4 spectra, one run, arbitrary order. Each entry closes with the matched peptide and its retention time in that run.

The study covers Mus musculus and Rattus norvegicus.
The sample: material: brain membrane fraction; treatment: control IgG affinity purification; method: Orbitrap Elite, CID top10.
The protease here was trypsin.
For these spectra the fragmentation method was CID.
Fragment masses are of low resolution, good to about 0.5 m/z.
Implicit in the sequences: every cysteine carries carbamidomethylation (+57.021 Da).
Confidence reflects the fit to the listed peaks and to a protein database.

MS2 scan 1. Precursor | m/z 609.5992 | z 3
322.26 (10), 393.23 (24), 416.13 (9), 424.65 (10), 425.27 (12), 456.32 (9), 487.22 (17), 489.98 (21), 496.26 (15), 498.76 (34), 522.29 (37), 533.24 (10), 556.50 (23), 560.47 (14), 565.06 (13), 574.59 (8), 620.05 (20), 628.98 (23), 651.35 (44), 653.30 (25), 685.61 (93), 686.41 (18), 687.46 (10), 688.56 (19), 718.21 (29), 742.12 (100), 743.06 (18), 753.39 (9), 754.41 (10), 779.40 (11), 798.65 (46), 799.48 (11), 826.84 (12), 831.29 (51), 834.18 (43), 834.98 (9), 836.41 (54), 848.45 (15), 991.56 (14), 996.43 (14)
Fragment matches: {"322.26": "y(2) +FR", "393.23": "y(3) +A", "522.29": "y(4) +E", "651.35": "y(5) +E", "779.40": "y(6) +Q", "836.41": "y(7) +G", "996.43": "y(8) +C", "498.76": "y(8)++", "620.05": "y(10)++ +EL", "848.45": "y(14)++", "831.29": "b(7)", "416.13": "b(7)++", "991.56": "b(8) +C", "496.26": "b(8)++", "653.30": "b(11)++ +GQE", "753.39": "b(13)++ +EA", "826.84": "b(14)++ +F", "487.22": "b(8)-H2O++", "718.21": "b(6) or b(12)++"}
Leading candidate: MREGDELCGQEEAFR (0.99)
Retention time: 38.2 min

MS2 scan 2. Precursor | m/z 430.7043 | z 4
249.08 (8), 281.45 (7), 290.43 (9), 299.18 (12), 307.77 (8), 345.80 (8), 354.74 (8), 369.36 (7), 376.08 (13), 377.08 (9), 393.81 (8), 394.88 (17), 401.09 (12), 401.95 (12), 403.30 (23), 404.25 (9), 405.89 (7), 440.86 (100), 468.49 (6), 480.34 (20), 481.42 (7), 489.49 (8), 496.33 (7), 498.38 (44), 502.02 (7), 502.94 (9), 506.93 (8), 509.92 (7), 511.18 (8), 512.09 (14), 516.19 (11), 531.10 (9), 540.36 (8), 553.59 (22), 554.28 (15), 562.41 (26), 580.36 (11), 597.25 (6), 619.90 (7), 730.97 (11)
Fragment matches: {"480.34": "y(4)", "440.86": "y(7)++ +ERD", "498.38": "y(8)++ +D", "562.41": "y(9)++ +Q", "619.90": "y(10)++ +D", "597.25": "b(5)", "730.97": "b(12)++", "249.08": "b(2)-NH3", "299.18": "b(5)++ or y(3)-H2O", "376.08": "b(9)+++ or y(6)++", "481.42": "y(4) isotope"}
Leading candidate: KHESDQDERDYGLK (0.99)
Retention time: 20.0 min

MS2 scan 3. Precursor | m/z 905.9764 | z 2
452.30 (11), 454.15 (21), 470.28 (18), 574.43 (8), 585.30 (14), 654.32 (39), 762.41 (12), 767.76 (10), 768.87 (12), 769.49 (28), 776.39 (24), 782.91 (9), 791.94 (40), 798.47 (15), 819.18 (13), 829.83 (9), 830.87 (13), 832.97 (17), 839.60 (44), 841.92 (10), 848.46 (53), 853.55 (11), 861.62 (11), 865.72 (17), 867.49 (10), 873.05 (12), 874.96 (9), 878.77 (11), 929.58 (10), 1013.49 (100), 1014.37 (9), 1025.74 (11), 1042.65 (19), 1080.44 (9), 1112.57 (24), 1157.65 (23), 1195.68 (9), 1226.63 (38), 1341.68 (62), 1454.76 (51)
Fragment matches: {"454.15": "y(4)", "654.32": "y(6) +AE", "769.49": "y(7) +D", "1013.49": "y(9) +ML", "1112.57": "y(10) +V", "1226.63": "y(11) +N", "1341.68": "y(12) +D", "1454.76": "y(13) +L", "791.94": "y(14)++ +K", "848.46": "y(15)++ +L", "470.28": "b(4)", "585.30": "b(5) +D", "798.47": "b(7) +NV", "929.58": "b(8) +M", "1042.65": "b(9) +L", "1157.65": "b(10) +D", "776.39": "b(14)++", "832.97": "b(15)++ +I", "782.91": "y(14)-H2O++", "839.60": "y(15)-H2O++", "452.30": "b(4)-H2O", "1014.37": "y(9) isotope"}
Leading candidate: DLKLDNVMLDAEGHIK (0.99)
Retention time: 58.9 min

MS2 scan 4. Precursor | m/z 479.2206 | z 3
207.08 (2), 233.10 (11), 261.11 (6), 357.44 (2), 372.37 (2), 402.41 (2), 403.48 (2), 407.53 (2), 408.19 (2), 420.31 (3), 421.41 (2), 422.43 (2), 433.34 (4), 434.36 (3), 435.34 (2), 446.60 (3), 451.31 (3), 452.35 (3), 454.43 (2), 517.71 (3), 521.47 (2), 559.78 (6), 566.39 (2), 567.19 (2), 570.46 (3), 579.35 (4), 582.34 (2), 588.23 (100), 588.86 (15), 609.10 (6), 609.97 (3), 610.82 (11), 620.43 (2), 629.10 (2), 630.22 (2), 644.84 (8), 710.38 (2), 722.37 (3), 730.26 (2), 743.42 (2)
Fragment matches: {"567.19": "y(5)", "446.60": "y(8)++ +HGM", "559.78": "y(10)++ +PE", "644.84": "y(12)++ +LG", "261.11": "b(2) +FL", "233.10": "a(2)", "588.23": "y(11)++ or b(11)++"}
Leading candidate: FLGPEHGMSSMSR (0.99)
Retention time: 36.2 min